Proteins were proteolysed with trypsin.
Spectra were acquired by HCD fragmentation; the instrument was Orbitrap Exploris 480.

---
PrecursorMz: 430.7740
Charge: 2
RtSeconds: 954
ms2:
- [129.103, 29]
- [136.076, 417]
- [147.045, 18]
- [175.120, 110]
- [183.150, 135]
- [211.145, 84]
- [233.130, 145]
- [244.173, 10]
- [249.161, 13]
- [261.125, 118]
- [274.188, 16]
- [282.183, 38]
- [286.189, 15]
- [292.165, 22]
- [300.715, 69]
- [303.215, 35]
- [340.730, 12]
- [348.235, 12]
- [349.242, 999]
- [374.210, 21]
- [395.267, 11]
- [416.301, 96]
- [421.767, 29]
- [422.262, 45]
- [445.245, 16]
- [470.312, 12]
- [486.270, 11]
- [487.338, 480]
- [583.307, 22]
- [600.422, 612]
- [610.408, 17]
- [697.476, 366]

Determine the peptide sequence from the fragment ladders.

A precursor at m/z 430.7740 with charge 2+ means a neutral mass of 859.533 Da.

Here is the y series, read from the C-terminus and starting from water plus a proton (19.018):
y1 175.120: +156.102 = R
y2 303.215: +128.095 = K
y3 416.301: +113.086 = L/I
y4 487.338: +71.037 = A
y5 600.422: +113.084 = L/I
y6 697.476: +97.054 = P
From the end of the y ladder to the whole peptide (MH+): 163.06 = Y

b fragments, read from the N-terminus, starting with one proton (1.007):
b2 261.125: +260.118 = perhaps L/I + M(+15.99), or P + Y (order unknown)
b3 374.210: +113.085 = L/I
b4 445.245: +71.035 = A
Whole peptide (MH+, less water) minus the last b ion: 397.29 = a gap, left open

Match = YPLAIKR, mass (calc.) = 859.528 Da. Telling L from I takes more than these masses.

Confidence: 0.99
Fragment assignments: 175.120 -> y1; 303.215 -> y2; 416.301 -> y3; 487.338 -> y4; 244.173 -> y4^2; 600.422 -> y5; 300.715 -> y5^2; 697.476 -> y6; 349.242 -> y6^2; 261.125 -> b2; 374.210 -> b3; 445.245 -> b4; 286.189 -> y2-NH3; 470.312 -> y4-NH3; 340.730 -> y6-NH3^2; 233.130 -> a2; 421.767 -> parent-H2O^2; 422.262 -> parent-NH3^2; 183.150 -> int(PL-CO); 211.145 -> int(PL); 282.183 -> int(PLA); 395.267 -> int(PLAI); 136.076 -> immonium Y